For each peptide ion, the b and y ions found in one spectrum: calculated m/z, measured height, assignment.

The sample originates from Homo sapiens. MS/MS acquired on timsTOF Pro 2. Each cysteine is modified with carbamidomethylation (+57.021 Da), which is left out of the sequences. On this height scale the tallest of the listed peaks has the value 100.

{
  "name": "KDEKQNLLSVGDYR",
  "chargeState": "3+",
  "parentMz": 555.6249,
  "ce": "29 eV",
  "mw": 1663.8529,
  "m_z": [244.129,338.182,372.188,373.172,405.211,428.730,453.209,501.267,510.231,528.788,609.299,629.325,646.852,696.331,743.368,768.886,809.415,856.452,969.536,1036.542],
  "rel": [24,100,14,21,46,8,15,7,31,46,33,24,47,31,6,46,24,14,15,7],
  "label": ["b2","y2","b6^2","b3","y7^2","b7^2","y3","b4","y4","b9^2","y5","b5","y11^2","y6","b6","y13^2","y7","b7","b8","y9"]
}

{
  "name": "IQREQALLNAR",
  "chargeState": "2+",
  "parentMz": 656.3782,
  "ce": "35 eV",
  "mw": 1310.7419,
  "m_z": [398.251,527.294,586.367,657.404,726.389,785.463,914.505,1066.600,1137.637],
  "rel": [73,65,100,42,64,22,84,20,38],
  "label": ["b3","b4","y5","y6","b6","y7","y8","b9","b10"]
}

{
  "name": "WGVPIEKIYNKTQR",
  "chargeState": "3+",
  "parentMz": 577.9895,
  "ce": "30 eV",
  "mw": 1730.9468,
  "m_z": [244.108,343.176,404.225,405.217,461.759,525.806,532.320,590.328,646.363,646.870,664.872,682.356,695.396,744.930,773.441,809.426,810.451,922.510,923.535,1050.605,1179.648,1292.732],
  "rel": [63,11,40,80,27,76,46,30,23,70,23,32,100,27,56,12,11,36,16,36,51,11],
  "label": ["b2","b3","y3","y6^2","y7^2","y8^2","y4","y9^2","y5","y10^2","b11^2","b6","y11^2","y12^2","y13^2","y6","b7","y7","b8","y8","y9","y10"]
}

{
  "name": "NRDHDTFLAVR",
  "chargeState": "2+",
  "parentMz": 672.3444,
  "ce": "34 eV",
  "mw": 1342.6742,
  "m_z": [271.151,386.178,458.309,523.237,605.377,638.264,706.425,821.452,886.380,958.510,999.464,1070.501,1073.537,1169.570],
  "rel": [34,77,40,55,37,100,75,60,74,68,38,40,68,15],
  "label": ["b2","b3","y4","b4","y5","b5","y6","y7","b7","y8","b8","b9","y9","b10"]
}

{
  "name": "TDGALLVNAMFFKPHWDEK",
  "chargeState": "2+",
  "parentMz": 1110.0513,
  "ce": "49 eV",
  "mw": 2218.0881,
  "m_z": [345.140,391.182,458.225,571.309,577.262,811.373,939.468,986.498,1086.537,1364.646,1435.683,1549.726,1648.794],
  "rel": [47,100,58,65,46,37,46,18,40,51,18,18,40],
  "label": ["b4","y3","b5","b6","y4","y6","y7","b10","y8","y10","y11","y12","y13"]
}

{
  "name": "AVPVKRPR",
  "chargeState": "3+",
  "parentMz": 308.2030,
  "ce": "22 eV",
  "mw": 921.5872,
  "m_z": [272.172,278.688,328.222,376.748,428.273,495.329,556.368,655.436],
  "rel": [100,64,41,80,18,8,64,18],
  "label": ["y2","y4^2","y5^2","y6^2","y3","b5","y4","y5"]
}

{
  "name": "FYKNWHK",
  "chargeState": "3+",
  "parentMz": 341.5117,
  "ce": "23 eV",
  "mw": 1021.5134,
  "m_z": [284.172,356.698,470.251,584.294,712.389],
  "rel": [100,47,29,90,55],
  "label": ["y2","y5^2","y3","y4","y5"]
}

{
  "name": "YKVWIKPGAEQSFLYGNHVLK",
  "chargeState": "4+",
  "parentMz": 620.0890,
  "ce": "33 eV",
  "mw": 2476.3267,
  "m_z": [292.166,391.234,496.324,577.313,667.389,690.397,694.372,830.428,830.452,943.536,1090.604],
  "rel": [32,21,25,8,9,22,18,21,100,48,26],
  "label": ["b2","b3","y4","b4","y6","b5","b12^2","y15^2","y7","y8","y9"]
}

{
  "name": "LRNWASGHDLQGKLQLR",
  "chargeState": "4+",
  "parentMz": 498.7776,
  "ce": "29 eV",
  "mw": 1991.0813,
  "m_z": [270.192,288.203,384.235,416.262,461.736,519.249,529.346,535.819,570.315,575.791,604.349,632.860,639.821,641.352,657.441,711.894,714.462,728.384,785.405,852.950,955.605,1037.491,1070.632,1150.575],
  "rel": [46,29,21,52,77,100,27,43,31,21,53,40,42,45,41,27,11,16,20,40,8,15,38,8],
  "label": ["b2","y2","b3","y3","b8^2","b9^2","y4","y9^2","b4","b10^2","y10^2","y11^2","b11^2","b5","y5","y13^2","y6","b6","b7","b15^2","y8","b9","y9","b10"]
}

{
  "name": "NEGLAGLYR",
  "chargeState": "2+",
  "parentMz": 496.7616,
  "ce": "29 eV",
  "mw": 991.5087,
  "m_z": [244.093,301.114,414.198,451.266,579.325,655.341,692.409,749.430,878.473],
  "rel": [14,55,19,86,61,15,17,100,34],
  "label": ["b2","b3","b4","y3","y5","b7","y6","y7","y8"]
}